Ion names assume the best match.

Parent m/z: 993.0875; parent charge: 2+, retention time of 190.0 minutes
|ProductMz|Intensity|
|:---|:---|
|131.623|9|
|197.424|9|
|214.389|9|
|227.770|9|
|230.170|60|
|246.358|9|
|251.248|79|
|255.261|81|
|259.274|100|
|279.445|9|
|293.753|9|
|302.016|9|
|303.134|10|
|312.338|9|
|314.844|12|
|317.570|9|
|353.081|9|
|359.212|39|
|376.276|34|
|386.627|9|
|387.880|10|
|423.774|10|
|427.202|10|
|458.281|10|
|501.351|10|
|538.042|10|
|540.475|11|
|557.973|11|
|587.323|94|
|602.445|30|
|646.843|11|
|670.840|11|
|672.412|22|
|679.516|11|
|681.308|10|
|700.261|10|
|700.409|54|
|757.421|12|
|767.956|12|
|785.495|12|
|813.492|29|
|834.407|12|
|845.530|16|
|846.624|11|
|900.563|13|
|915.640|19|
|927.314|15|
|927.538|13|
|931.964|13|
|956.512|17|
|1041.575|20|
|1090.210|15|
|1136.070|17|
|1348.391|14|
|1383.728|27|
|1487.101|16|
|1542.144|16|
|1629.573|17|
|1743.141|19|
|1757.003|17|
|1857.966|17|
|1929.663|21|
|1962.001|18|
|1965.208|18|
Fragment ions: 376.276 y1 +K[+229.1629]; 602.445 y3 +LL; 845.530 y5 +QD; 359.212 b1 +[+229.1629]-E; 458.281 b2 +V; 587.323 b3 +E; 700.409 b4 +I; 813.492 b5 +I; 927.538 b6 +N; 1041.575 b7 +N; 1383.728 b10 +VQD; 672.412 a4; 785.495 a5; 230.170 tag ion
Plausible peptides: {"[+229.1629]-EVEIINNVQDLLK[+229.1629]": "firm, 99%"}
Mass error: -0.3 ppm
Explained intensity: 35%
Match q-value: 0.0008
Protein's organism: Mytilus galloprovincialis
Neutral mass: 1984.160 Da
Residues whose order the peaks leave open: Q9-D10

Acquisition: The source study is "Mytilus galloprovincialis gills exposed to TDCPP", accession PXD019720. Organism: Mytilus galloprovincialis. Protein cleavage by trypsin. Instrument = LTQ Orbitrap Elite.